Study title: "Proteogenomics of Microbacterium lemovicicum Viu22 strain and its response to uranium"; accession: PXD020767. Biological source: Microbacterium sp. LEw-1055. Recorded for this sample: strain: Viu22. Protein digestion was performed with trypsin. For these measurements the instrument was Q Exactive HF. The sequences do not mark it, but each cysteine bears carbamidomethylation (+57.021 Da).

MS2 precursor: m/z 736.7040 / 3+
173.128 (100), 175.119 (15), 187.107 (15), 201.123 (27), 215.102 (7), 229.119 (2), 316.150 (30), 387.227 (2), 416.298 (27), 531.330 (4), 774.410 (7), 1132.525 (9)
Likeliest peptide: SIDVMDPTSELGRFEDKIR
Confidence in the match: fairly high, 90%
PTMs: none
Precursor error: +0.4 ppm
Matched intensity: 95%
Backbone bonds with an ion: 6 of 18
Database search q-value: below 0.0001
Measured neutral mass: 2207.090 Da
Peak identities: [(175.119, "y1 +R"), (416.298, "y3 +KI"), (531.330, "y4 +D"), (774.410, "y13^2"), (201.123, "b2 +SI"), (316.150, "b3 +D"), (173.128, "a2"), (187.107, "int DV-CO"), (215.102, "int DV"), (229.119, "int ID")]